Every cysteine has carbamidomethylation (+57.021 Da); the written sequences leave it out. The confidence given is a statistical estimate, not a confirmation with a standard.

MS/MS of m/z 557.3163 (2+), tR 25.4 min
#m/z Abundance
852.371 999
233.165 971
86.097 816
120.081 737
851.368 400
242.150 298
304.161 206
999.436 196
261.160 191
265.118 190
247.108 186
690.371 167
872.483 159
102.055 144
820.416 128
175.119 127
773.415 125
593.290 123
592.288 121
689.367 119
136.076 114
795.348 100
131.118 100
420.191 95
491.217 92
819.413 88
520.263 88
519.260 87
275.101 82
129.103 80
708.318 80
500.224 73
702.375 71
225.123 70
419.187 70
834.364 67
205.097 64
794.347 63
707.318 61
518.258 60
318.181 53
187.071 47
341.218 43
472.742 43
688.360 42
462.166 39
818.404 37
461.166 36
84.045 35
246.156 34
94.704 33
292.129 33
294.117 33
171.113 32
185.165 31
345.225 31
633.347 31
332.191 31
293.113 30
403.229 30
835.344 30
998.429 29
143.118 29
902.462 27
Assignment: LQVAGEIAGGAK
Match probability: 90%
Calculated monoisotopic mass: 1112.6190 Da
Precursor mass error: -0.8 ppm
Intensity explained: 21%
Species: Psylliodes chrysocephalus
Neutral mass: 1112.618 Da
Residues whose order the peaks leave open: L1-Q2, G5-I7, G9-K12
Peak labels: E-H2O immonium 84.045; L/I immonium 86.097; E immonium 102.055; y1-H2O 129.103; b2-NH3 225.123; b2 242.150; y4 332.191; b3 341.218; y5 403.229; y8 702.375; y9 773.415; y10 872.483
Probably mixed in: LFGSDSCVAR/2 at m/z 556.26, with y1 175.119; y2 246.156; b2 261.160; b3 318.181; y3 345.225; y5 592.288; y6 707.318; y7 794.347; y8 851.368; y9 998.429

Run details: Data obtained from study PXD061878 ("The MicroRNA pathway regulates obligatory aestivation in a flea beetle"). Derived from Psylliodes chrysocephalus. The sample: material: whole body, adult females (pool of 4). enzyme=trypsin. Mass spectrometer Q Exactive, fragmentation HCD.